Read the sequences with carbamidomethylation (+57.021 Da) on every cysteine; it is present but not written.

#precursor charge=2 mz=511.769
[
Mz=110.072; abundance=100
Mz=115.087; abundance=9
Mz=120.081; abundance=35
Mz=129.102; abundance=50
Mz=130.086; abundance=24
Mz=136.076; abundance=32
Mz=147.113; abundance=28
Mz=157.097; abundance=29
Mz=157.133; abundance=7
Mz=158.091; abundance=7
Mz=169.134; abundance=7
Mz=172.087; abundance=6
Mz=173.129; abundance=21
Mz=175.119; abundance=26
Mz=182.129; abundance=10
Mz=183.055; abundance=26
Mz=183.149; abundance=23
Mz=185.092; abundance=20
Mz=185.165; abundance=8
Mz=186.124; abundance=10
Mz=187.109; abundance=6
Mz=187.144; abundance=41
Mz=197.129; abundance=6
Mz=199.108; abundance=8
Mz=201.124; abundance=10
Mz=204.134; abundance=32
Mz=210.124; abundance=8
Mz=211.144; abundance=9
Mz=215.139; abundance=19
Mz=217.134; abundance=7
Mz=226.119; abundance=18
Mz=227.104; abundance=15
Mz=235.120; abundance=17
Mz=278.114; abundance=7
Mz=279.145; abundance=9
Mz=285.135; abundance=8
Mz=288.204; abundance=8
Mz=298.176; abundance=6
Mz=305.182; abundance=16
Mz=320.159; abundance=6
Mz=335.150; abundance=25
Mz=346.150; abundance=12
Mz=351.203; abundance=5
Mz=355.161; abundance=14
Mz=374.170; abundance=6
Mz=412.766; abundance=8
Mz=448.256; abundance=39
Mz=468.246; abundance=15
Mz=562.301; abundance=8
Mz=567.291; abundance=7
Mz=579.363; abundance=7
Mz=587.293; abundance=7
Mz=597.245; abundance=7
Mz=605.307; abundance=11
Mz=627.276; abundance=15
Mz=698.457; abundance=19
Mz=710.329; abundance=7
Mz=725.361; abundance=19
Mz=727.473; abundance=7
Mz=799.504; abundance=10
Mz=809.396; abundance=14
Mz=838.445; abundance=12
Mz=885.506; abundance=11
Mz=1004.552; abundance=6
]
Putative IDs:
1. SPIYNPFGK - very high
Molecular formula: C49H71N11O13
Bond coverage: 7 of 8
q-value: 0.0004
Measured neutral mass: 1021.523 Da
Peak identities:
147.113  y1
204.134  y2
351.203  y3
448.256  y4
562.301  y5
725.361  y6
838.445  y7
185.092  b2
298.176  b3
129.102  y1-H2O
130.086  y1-NH3
186.124  y2-H2O
187.109  y2-NH3
157.097  a2
120.081  immonium F
136.076  immonium Y

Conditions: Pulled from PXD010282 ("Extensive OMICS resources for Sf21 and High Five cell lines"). Species listed for the study: Spodoptera frugiperda and Trichoplusia ni. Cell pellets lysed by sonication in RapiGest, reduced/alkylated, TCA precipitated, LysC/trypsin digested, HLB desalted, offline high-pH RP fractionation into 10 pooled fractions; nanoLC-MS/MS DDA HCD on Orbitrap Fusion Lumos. Experimental condition: strain: Sf21; material: cells; extract: tryptic peptides, high pH reversed-phase prefractionated; method: MaxQuant Andromeda peak list, HCD FTMS. Enzyme used for proteolysis: trypsin. Note that fragments of known charge are reported as if singly charged.